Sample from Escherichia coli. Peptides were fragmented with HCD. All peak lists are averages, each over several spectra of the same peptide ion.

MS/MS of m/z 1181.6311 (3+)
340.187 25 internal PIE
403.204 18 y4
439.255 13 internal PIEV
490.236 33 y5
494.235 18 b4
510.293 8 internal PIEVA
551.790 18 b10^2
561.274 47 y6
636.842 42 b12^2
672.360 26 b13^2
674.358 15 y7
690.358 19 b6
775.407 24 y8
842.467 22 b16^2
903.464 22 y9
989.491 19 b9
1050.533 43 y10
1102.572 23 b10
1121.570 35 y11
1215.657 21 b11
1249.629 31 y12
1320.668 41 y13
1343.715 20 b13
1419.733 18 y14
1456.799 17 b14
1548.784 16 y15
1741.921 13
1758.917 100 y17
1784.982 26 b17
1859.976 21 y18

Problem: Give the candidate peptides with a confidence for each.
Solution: DQLHPVPAMLLGALNLTPIEVAQAFQTIASGGNR (very high, 99%)

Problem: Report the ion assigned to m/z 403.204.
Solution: m/z 403.204 is y4: the last 4 residues (GGNR), charge 1+.

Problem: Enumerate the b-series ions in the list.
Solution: b4, b6, b9, b10, b11, b12, b13, b14, b16 and b17.

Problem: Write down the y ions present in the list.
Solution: y4, y5, y6, y7, y8, y9, y10, y11, y12, y13, y14, y15, y17 and y18.